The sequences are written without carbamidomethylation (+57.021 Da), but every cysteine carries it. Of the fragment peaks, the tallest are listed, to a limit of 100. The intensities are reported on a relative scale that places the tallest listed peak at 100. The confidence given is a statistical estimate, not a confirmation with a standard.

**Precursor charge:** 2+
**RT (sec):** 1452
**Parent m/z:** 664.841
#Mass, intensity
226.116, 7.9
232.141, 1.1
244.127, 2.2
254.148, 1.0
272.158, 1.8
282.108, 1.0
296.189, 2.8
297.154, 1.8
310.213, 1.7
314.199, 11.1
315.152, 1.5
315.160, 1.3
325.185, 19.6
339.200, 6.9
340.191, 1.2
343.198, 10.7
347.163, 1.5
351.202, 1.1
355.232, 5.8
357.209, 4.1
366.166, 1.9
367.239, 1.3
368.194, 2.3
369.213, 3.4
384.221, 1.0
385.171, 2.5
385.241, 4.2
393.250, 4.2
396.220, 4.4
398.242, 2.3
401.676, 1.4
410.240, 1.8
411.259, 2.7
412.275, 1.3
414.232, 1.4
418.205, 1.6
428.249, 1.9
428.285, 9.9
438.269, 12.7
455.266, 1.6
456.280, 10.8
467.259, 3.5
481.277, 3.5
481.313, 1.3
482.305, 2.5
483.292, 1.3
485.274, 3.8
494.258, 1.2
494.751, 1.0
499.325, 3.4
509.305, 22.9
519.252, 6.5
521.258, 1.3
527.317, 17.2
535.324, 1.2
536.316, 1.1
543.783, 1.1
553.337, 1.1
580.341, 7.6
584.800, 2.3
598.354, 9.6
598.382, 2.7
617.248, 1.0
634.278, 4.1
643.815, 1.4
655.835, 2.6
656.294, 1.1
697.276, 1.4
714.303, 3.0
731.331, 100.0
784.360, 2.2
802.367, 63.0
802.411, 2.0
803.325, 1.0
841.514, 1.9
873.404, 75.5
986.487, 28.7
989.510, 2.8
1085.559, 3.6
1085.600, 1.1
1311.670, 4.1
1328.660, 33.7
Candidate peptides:
1. AATVLAAPDTADGR: 99%
Formula: C55H93N17O21
Calculated mass: 1327.6732 Da
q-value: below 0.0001
Taxon: Caulobacter vibrioides
Measured neutral mass: 1327.667 Da
Specificity: one end was not made by the enzyme
Order not shown by the fragments: A1-T3, G13-R14
Labelled peaks: 232.141 (y2), 347.163 (y3), 418.205 (y4), 519.252 (y5), 634.278 (y6), 731.331 (y7), 366.166 (y7 2+), 802.367 (y8), 873.404 (y9), 986.487 (y10), 1085.559 (y11), 244.127 (b3), 343.198 (b4), 456.280 (b5), 527.317 (b6), 598.354 (b7), 617.248 (y6-NH3), 714.303 (y7-NH3), 784.360 (y8-H2O), 584.800 (y12-H2O 2+), 226.116 (b3-H2O), 325.185 (b4-H2O), 438.269 (b5-H2O), 509.305 (b6-H2O), 580.341 (b7-H2O), 428.285 (a5), 499.325 (a6), 655.835 (prec-H2O 2+), 254.148 (internal-ATV-H2O), 272.158 (internal-ATV), 355.232 (internal-VLAA), 385.171 (internal-APDT), 385.241 (internal-ATVL)

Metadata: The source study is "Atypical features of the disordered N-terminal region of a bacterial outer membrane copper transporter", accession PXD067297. This one is from Caulobacter vibrioides NA1000. Sample conditions: strain: NA1000; medium: PYE. Protein digestion was performed with trypsin. Note that the instrument was timsTOF Pro.